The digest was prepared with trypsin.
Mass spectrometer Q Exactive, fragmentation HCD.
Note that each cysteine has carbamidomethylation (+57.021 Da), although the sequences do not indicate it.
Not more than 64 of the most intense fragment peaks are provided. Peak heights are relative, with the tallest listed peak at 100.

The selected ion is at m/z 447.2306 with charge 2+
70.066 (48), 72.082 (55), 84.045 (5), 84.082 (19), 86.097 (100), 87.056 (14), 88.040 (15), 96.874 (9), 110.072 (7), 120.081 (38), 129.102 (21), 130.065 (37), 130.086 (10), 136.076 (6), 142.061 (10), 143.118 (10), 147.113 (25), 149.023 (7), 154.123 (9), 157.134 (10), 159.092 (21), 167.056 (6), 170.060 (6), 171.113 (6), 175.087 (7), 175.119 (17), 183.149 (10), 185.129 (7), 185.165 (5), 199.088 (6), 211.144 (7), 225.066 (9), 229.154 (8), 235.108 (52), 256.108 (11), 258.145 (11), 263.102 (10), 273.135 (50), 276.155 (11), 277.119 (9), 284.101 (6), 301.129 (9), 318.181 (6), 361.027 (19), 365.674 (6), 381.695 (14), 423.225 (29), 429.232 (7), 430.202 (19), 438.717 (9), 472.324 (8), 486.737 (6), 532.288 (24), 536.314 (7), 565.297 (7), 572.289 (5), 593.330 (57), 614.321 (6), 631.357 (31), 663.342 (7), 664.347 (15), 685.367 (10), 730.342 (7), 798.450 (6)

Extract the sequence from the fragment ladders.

The precursor ion at m/z 447.2306 carries charge 2+, so its neutral mass is 892.447 Da.

y ions: C-terminus first, starting mass water plus a proton (19.018):
y1 147.113: +128.095 = K
y2 276.155: +129.042 = E
y3 423.225: +147.070 = F
y4 536.314: +113.089 = L/I
y5 593.330: +57.016 = G
From the last y ion up to MH+: 300.12 = a gap that may be H + Y, or N + W (this step gives no order)

Putting the steps together: <gap 300.12>GLFEK. This is not a full sequence. I and L are not distinguished.

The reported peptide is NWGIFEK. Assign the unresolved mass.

NW weighs 300.122, for the gap of 300.12.
Total: 892.444 Da calculated, 892.447 Da from the precursor.

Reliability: very high, 99%
What each peak is: immonium L/I = 86.097, y5+ = 593.330, a2+ = 273.135, immonium F = 120.081, y3+ = 423.225, y1+ = 147.113, immonium W = 159.092, y1-H2O+ = 129.102, immonium K-NH3 = 84.082, y6-NH3++ = 381.695, a1+ = 87.056, y2+ = 276.155, y2-H2O+ = 258.145, y1-NH3+ = 130.086, p-NH3++ = 438.717, b2+ = 301.129, y4+ = 536.314, int GIF = 318.181, b2-NH3+ = 284.101, immonium E-H2O = 84.045